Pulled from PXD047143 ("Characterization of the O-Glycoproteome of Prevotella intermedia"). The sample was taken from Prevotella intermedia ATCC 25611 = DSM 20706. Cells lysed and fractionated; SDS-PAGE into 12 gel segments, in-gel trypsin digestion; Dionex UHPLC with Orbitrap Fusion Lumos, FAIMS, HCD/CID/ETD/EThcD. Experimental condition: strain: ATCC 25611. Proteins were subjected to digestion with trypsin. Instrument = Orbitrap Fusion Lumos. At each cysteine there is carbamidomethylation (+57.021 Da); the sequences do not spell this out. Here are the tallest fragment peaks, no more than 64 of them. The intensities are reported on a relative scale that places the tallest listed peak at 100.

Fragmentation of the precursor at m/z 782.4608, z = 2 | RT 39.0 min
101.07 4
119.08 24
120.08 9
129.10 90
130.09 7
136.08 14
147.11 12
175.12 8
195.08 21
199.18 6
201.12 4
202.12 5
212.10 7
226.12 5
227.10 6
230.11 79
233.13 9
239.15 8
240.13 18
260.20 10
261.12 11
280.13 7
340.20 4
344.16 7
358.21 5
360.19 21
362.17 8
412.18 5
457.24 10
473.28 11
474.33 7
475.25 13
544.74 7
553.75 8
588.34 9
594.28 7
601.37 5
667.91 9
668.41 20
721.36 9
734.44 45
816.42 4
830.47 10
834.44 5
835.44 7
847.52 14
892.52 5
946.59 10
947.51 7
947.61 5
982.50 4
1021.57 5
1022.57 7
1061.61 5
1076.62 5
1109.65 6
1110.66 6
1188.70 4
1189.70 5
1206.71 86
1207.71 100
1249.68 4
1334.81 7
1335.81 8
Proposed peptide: TQKPYVLPYTIIK (0.99)
Modifications: none
Elemental formula: C76H122N16O19
Calculated mass: 1562.9072 Da
Precursor mass error: -0.1 ppm
Cleavages seen: 9 of 12
Neutral mass: 1562.907 Da
Marked peaks: Imm-Q = 101.07 | y1-H2O = 129.10 | y1-NH3 = 130.09 | Imm-Y = 136.08 | y1 = 147.11 | a2 = 202.12 | b2-H2O = 212.10 | b2 = 230.11 | y2 = 260.20 | b3-H2O = 340.20 | internal PYT-H2O = 344.16 | b3 = 358.21 | internal PYV = 360.19 | internal PYT = 362.17 | internal PYVL = 473.28 | y4 = 474.33 | internal LPYT = 475.25 | internal PYTII = 588.34 | y11 2+ = 667.91 | y6 = 734.44 | b7 = 830.47 | y7 = 847.52 | y8 = 946.59 | y9 = 1109.65 | y9 13C = 1110.66 | y10-H2O = 1188.70 | y10-H2O 13C = 1189.70 | y10 = 1206.71 | y10 13C = 1207.71 | y11 = 1334.81 | y11 13C = 1335.81